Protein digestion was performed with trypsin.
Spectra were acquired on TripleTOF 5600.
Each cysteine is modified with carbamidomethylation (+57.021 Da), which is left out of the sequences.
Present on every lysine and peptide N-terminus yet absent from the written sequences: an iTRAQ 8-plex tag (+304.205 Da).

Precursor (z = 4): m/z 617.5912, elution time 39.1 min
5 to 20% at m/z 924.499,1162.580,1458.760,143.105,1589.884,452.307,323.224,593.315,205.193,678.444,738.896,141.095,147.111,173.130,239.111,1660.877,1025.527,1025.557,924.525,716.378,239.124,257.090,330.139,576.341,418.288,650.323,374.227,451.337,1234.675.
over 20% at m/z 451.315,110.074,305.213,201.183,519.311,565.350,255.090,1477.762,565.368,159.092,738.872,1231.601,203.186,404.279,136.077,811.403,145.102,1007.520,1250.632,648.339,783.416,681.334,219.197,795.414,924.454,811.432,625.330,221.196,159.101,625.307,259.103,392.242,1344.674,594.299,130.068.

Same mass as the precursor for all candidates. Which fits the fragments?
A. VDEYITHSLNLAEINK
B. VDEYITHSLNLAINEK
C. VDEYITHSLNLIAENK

The peptide is VDEYITHSLNLAEINK (A). Matched fragment ions of the b and y series: 13 for A, 11 for B and 11 for C.

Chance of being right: 98%
Peak labels:
m/z 451.315: y1
m/z 110.074: immonium H
m/z 305.213: whole tag
m/z 519.311: b2
m/z 565.368: y2
m/z 404.279: b1
m/z 136.077: immonium Y
m/z 811.403: b4
m/z 1007.520: b6-H2O
m/z 648.339: b3
m/z 783.416: a4
m/z 795.414: b11++
m/z 625.330: b8++
m/z 924.499: b5
m/z 1458.760: b10-H2O
m/z 678.444: y3
m/z 738.896: b10++
m/z 1660.877: b12
m/z 1025.557: b6